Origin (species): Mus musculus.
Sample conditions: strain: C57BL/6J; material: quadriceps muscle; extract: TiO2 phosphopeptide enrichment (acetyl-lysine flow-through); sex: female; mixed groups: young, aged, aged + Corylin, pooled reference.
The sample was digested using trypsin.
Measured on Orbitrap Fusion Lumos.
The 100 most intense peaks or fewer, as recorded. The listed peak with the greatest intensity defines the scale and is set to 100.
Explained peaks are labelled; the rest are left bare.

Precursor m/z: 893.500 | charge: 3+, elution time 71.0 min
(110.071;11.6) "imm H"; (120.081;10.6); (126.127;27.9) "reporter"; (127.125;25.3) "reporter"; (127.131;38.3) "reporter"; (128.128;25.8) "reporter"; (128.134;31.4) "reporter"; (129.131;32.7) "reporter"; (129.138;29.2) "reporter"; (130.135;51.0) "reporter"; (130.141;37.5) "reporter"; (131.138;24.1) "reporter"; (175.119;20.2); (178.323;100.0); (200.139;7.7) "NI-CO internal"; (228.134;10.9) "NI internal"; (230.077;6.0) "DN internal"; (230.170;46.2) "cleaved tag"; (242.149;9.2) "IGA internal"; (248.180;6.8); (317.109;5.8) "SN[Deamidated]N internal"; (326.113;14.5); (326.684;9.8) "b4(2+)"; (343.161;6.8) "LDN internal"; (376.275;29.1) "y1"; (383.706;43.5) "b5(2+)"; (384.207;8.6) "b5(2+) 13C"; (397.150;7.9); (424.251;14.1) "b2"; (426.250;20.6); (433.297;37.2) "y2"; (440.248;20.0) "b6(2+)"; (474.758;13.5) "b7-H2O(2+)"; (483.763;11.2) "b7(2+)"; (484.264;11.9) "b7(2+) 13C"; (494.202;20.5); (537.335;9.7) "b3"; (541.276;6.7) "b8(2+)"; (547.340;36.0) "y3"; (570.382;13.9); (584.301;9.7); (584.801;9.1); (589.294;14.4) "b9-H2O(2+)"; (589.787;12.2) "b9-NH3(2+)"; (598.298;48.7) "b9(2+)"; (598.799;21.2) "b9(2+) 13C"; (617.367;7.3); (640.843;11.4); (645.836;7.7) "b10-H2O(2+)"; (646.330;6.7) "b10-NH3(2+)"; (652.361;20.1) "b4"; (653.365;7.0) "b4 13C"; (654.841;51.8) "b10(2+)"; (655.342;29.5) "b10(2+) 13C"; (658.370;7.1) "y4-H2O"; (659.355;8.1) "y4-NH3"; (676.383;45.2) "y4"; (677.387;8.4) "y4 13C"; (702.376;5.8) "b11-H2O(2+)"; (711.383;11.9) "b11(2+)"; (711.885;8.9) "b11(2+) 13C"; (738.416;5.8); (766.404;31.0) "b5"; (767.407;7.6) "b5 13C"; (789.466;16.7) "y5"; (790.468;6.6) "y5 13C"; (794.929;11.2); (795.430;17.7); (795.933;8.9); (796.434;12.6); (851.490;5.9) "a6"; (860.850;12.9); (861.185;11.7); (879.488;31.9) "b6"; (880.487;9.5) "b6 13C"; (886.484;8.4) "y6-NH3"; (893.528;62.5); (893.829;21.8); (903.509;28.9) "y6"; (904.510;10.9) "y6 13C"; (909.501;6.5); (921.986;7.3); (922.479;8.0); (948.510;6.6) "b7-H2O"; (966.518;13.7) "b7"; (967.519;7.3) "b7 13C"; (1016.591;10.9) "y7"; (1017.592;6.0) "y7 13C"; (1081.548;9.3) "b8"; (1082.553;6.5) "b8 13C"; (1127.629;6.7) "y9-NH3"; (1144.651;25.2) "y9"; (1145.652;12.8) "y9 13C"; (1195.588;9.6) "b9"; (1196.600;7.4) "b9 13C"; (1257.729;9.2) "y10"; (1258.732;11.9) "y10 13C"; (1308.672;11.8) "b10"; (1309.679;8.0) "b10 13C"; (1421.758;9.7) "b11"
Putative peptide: [TMT6plex]-GHLDNISN[Deamidated]NLLIGAINIENGK[TMT6plex], probability 98%
Mods: a TMT 6/10/11-plex tag on the N-terminus, deamidation on N8 and a TMT 6/10/11-plex tag on K21
Molecular formula: C111[13C]8H198N30[15N]2O37
Intensity explained: 75%
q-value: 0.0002
Taxon: Mus musculus
Neutral mass: 2677.478 Da
Residues the ladder does not order: G1-H2, G13-A14